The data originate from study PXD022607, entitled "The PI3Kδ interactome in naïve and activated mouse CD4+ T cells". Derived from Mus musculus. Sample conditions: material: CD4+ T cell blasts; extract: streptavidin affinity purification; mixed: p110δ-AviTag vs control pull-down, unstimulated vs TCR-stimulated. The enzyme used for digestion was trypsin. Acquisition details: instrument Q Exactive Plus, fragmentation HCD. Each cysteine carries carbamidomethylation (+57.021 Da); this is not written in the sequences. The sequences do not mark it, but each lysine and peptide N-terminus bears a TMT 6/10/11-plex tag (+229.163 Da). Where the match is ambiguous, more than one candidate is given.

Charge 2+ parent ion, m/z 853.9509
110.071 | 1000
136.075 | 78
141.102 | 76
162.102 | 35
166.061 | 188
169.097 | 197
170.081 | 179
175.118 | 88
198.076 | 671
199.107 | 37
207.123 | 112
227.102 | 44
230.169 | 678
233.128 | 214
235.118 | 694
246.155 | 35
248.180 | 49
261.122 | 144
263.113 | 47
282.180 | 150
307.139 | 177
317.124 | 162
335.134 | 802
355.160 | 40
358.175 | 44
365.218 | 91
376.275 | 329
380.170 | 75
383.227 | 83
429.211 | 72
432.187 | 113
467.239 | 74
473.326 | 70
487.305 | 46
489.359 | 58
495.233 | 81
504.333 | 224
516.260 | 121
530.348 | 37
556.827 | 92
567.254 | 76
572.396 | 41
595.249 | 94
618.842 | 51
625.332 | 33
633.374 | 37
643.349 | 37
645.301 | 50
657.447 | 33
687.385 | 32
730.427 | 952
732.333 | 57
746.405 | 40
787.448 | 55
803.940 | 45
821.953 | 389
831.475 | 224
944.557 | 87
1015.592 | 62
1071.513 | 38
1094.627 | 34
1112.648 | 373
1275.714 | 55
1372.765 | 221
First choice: GNDESPIEM[Oxidation]IK
How sure: 0.90
Formula: C67[13C]8H125N15[15N]2O25S
Calculated mass: 1705.8962 Da
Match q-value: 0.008
Protein: WD repeat-containing protein 11 (Wdr11, Q8K1X1)
Position in protein: 564-574
Organism: Mus musculus
Neutral mass: 1705.887 Da
Residues the ladder does not order: G1-D3, P6-E8
Assignments: 376.275 y1, 489.359 y2, 516.260 b3, 645.301 b4, 732.333 b5, 1071.513 b8, 572.396 y3-CH4SO, 383.227 b2-H2O, 821.953 prec-CH4SO++, 230.169 whole tag